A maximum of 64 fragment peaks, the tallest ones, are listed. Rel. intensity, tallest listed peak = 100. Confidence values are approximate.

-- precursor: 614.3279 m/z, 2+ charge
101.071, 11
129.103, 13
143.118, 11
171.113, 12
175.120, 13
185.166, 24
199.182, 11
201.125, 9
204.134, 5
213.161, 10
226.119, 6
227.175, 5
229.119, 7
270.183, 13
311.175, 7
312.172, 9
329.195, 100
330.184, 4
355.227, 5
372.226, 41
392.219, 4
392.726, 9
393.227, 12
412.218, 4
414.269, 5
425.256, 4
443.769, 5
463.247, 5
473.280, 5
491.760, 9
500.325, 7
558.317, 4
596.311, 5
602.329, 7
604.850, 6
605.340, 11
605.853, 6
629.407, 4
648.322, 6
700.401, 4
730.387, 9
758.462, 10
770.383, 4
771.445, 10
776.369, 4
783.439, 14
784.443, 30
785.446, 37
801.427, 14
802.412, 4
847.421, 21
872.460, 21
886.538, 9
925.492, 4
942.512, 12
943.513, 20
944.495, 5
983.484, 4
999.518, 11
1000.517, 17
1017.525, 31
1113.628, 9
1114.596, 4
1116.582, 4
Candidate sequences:
  VEGNTDNLPIR (90%)
PTMs: none
Calculated mass: 1226.6255 Da
Precursor mass error: +12.8 ppm
Explained intensity: 9%
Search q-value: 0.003
Protein match: OmpA protein (DEACI_2045, A0A8S0VYM5)
Organism: Acididesulfobacillus acetoxydans
Precursor neutral mass: 1226.641 Da
What each peak is:
175.120,y1
942.512,y8
999.518,y9
201.125,a2
491.760,y9-NH3^2+
229.119,b2
463.247,y8-NH3^2+
925.492,y8-NH3

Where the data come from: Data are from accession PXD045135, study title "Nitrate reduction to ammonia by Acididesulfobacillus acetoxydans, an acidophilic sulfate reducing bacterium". Sample source (organism): Acididesulfobacillus acetoxydans. Sample conditions: strain: DSM 29876; material: cells; medium: anoxic basal medium with glycerol and yeast extract; time: mid-exponential phase; treatment: nitrate as electron acceptor (20 mM nitrate). Digestion was done with trypsin. Precursors were fragmented using HCD; instrument: Orbitrap Exploris 480.